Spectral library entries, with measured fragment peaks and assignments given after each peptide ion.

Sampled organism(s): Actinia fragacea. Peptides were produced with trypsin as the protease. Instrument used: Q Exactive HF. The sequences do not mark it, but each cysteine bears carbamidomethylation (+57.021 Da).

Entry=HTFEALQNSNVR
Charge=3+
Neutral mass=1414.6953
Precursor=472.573
#MZ	I	Ion
101.07	331	immonium Q
102.05	168	immonium E
110.07	207	immonium H
120.08	73	immonium F
129.10	999
130.09	158
141.06	109
143.08	100
147.11	361
154.05	82
159.08	292
171.08	134
173.13	540
175.12	311	y1
187.07	260
197.13	85
201.12	199
202.11	135
210.04	73
210.80	130
210.81	176
228.13	75
230.08	93
230.15	197
235.07	82
239.11	164	b2
246.16	130
246.18	131
278.28	74
315.13	83
333.13	77
337.12	77
359.19	86
386.22	84
400.19	146
428.70	87
446.26	96
464.77	187
475.26	155	y4
479.22	184
515.22	105	b4
517.29	287
519.25	230
533.27	104
586.26	384	b5
589.30	299	y5
630.38	237
648.29	214
662.31	115
699.34	92	b6
700.33	219	y6-NH3
702.37	79
704.38	195
717.36	113	y6
734.69	77
747.36	91
772.44	118
817.46	201
844.87	74
873.43	527
957.43	84
1106.74	80
1162.34	85
1350.82	91
END
Confidence: 99%